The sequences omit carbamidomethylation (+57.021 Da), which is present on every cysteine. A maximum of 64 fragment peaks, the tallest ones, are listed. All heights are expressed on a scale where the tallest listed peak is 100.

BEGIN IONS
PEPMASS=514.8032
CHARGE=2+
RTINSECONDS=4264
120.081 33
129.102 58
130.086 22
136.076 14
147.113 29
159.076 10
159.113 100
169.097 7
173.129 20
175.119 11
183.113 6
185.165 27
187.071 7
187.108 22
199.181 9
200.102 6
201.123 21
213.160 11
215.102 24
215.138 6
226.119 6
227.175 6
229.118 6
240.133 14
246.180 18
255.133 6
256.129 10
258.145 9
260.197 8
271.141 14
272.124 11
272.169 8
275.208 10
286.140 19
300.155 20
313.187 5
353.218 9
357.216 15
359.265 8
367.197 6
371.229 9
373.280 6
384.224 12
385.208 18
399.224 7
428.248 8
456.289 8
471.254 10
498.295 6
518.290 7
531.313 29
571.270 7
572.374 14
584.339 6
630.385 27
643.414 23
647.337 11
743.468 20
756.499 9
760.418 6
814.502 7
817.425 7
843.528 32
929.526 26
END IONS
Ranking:
1. VN(deam)ALVGDIVK, probability 99%
PTMs: deamidation on N2 | Theoretical neutral mass: 1027.5914 Da | Bond coverage: 8 of 9 | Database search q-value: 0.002 | Order not shown by the fragments: G6-D7
What each peak is:
* 147.113 = y1
* 246.180 = y2
* 359.265 = y3
* 531.313 = y5
* 630.385 = y6
* 743.468 = y7
* 814.502 = y8
* 929.526 = y9
* 215.102 = b2
* 286.140 = b3
* 399.224 = b4
* 498.295 = b5
* 129.102 = y1-H2O
* 130.086 = y1-NH3
* 187.108 = a2
* 258.145 = a3
* 371.229 = a4
* 272.124 = internal-VGD
* 300.155 = internal-N(deam)AL
* 385.208 = internal-LVGD

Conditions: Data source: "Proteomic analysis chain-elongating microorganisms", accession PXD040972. Experimental condition: organism: Clostridium kluyveri-dominated enrichment culture; material: cell pellet; medium: mineral medium. For digestion, trypsin was used. Note that the data were acquired on Q Exactive with HCD fragmentation.